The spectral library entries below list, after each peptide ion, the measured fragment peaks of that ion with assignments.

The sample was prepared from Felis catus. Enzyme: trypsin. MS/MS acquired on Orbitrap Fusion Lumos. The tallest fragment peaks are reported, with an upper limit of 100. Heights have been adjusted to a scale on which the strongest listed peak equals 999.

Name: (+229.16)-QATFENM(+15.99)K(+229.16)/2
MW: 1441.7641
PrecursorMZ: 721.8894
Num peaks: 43
230.17 110 tag ion
260.20 10
273.21 16
301.24 17
330.23 34 a1
358.23 80 b1
376.27 30 y1
401.27 12 a2
429.26 48 b2
459.31 19 y2-64
502.32 11 a3
530.31 38 b3
573.35 31 y3-64
632.38 17
649.39 18 a4
653.88 10
654.37 26
667.88 15
677.38 21 b4
680.88 27
681.38 49
689.89 999 prec-64(2+)
702.40 24 y4-64
712.88 16 prec-18(2+)
714.38 31
778.43 11 a5
806.42 41 b5
849.46 37 y5-64
892.47 28 a6
920.46 31 b6
950.51 40 y6-64
1003.50 11 b7-64
1020.53 11
1021.54 67 y7-64
1064.52 19
1085.53 14
1149.60 23
1203.62 10
1205.63 12
1220.64 50
1222.64 86
1223.65 93
1286.64 19
Probability: 99%